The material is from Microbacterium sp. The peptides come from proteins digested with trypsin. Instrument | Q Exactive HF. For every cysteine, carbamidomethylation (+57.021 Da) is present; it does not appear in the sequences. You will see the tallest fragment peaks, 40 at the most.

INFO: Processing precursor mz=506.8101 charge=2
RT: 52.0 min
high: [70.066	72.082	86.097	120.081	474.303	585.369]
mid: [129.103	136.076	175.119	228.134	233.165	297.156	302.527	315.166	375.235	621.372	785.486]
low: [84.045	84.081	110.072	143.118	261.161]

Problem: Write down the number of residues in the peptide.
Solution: The peptide has 9 residues.

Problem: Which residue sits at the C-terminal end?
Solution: Arginine, symbol R.

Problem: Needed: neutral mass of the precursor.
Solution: Applying (m/z − 1.00728) × 2 yields 1011.606 Da.

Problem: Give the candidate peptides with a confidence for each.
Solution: INSLPTVLR [0.98]

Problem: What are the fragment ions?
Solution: 86.097: imm L/I | 585.369: y5 | 72.082: imm V | 70.066: imm P | 175.119: y1 | 297.156: b3-H2O | 315.166: b3 | 785.486: y7 | 228.134: b2

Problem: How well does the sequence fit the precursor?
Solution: We calculate m/z 506.8111, so the error is -2.0 ppm.

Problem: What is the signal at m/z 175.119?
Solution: Ion y1 is the peak at m/z 175.119: the last residue (R), charge 1+.

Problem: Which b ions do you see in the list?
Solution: b2 and b3.

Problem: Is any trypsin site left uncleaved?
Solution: Missed sites: 0.